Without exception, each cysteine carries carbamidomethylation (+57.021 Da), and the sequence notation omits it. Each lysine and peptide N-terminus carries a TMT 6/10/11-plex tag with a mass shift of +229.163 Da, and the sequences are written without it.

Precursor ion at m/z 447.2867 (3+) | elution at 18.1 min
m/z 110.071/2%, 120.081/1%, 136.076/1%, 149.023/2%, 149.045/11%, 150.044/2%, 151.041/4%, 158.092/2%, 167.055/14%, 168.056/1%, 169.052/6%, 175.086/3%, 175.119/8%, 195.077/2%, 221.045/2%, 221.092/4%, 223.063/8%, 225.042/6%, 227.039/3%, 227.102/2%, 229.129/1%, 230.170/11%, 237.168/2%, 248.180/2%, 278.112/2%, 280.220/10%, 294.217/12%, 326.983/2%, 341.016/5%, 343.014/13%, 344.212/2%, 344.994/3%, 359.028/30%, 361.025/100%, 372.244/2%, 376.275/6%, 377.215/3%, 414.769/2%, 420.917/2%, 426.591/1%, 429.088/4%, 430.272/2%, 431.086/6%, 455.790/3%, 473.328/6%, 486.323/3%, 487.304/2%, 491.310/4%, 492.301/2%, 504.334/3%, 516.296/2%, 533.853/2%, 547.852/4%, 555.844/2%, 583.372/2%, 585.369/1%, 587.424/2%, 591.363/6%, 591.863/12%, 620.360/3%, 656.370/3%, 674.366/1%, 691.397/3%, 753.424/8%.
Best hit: KPPEALAR
Posterior probability: 90%
Not ruled out: none in contention
Precursor error: -0.5 ppm; Matched intensity: 17%; Cleavages seen: 6 of 7; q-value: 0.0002; Measured neutral mass: 1338.838 Da; Residues whose order the peaks leave open: P3-E4
Peak labels:
  158.092 y_1-NH3+
  175.119 y_1+
  229.129 y_2-NH3+
  230.170 cleaved tag
  294.217 b_1++
  377.215 y_7++
  430.272 y_4+
  455.790 b_4++
  491.310 b_5++
  547.852 b_6++
  583.372 b_7++
  587.424 b_1+
  656.370 y_6+
  753.424 y_7+

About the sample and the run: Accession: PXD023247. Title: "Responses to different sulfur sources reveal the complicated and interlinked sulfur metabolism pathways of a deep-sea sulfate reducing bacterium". This one is from Oceanidesulfovibrio marinus. The sample: run type: fraction series; strain: CS1; material: cells. The digesting enzyme was trypsin. MS/MS on Q Exactive Plus, fragmentation by HCD.